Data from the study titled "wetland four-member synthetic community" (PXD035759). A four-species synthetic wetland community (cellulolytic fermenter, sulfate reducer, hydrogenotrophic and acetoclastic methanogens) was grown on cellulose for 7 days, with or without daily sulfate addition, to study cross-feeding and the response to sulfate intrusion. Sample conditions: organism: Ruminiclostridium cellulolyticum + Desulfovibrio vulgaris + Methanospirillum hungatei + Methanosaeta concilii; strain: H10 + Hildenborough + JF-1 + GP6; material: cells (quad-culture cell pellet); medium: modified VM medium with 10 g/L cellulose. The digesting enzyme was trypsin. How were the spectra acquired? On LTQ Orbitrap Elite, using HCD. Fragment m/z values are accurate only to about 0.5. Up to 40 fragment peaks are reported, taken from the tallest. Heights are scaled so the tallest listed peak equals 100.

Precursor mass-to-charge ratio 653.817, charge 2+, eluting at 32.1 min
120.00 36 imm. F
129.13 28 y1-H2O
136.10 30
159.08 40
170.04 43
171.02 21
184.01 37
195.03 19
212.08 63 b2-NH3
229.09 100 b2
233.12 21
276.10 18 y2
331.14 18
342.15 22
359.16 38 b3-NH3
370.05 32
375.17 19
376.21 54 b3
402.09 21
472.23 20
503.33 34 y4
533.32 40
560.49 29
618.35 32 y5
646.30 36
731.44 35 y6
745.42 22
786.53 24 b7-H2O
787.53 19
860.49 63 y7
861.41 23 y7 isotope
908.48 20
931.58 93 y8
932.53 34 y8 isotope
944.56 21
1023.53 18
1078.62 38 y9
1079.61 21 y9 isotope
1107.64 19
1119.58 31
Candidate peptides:
1. NNFAELDNIEK	0.99
Chemical formula: C56H87N15O21 | Matched intensity: 55% | Cleavages seen: 7 of 10 | Organism: Ruminiclostridium cellulolyticum | Order taken from the database: N8-I9, E10-K11